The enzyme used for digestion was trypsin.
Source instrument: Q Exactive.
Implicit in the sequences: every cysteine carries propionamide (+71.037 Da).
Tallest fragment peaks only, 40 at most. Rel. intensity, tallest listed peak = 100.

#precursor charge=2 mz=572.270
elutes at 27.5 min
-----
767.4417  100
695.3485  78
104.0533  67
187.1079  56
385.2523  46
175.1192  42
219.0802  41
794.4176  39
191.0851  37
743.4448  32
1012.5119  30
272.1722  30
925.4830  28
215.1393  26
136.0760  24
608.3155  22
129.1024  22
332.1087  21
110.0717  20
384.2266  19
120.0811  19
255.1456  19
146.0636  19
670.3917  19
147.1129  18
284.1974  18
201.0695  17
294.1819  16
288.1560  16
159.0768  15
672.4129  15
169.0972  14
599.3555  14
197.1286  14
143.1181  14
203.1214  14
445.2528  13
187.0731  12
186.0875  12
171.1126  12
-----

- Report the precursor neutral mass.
  The neutral mass is 1142.525 Da, from (m/z − 1.00728) × 2.

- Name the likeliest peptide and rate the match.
  MSMVSYAAGAR
Confidence: 0.99

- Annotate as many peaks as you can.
  y1 at 175.1192, y5 at 445.2528, y6 at 608.3155, y7 at 695.3485, y8 at 794.4176, b2 at 219.0802, b2-H2O at 201.0695, b3-H2O at 332.1087, a2 at 191.0851, M immonium at 104.0533, Y immonium at 136.0760